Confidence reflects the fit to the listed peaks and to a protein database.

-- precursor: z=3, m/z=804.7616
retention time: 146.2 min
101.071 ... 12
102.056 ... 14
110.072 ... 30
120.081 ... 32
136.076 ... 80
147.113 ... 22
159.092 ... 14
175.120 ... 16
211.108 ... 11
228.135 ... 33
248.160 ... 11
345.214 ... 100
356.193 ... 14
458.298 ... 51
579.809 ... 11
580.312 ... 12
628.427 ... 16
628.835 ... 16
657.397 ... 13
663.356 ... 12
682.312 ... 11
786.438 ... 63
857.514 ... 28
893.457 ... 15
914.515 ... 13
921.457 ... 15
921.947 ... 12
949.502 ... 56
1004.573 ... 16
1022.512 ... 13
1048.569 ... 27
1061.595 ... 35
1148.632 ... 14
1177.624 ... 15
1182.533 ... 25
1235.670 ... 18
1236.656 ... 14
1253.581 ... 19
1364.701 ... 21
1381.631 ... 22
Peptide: K[+57.0215]TLGTVEYVESSGFTQGILPTK - 0.55; or [+57.0215]-KTLGTVEYVESSGFTQGILPTK - 0.20
Fragment annotation for the first candidate: 147.113 y1, 248.160 y2, 345.214 y3, 458.298 y4, 857.514 y8, 1004.573 y9, 1061.595 y10, 1148.632 y11, 1235.670 y12, 1364.701 y13, 657.397 b6, 786.438 b7, 949.502 b8, 1048.569 b9, 1177.624 b10, 921.457 b17++, 580.312 b10-H2O++, 101.071 immonium Q, 102.056 immonium E, 120.081 immonium F, 136.076 immonium Y

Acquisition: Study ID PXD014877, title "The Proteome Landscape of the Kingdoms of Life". Recorded for this sample: organism: Gallus gallus; fraction: high-pH fraction 7. The sample was digested using trypsin. These are HCD spectra acquired on Q Exactive.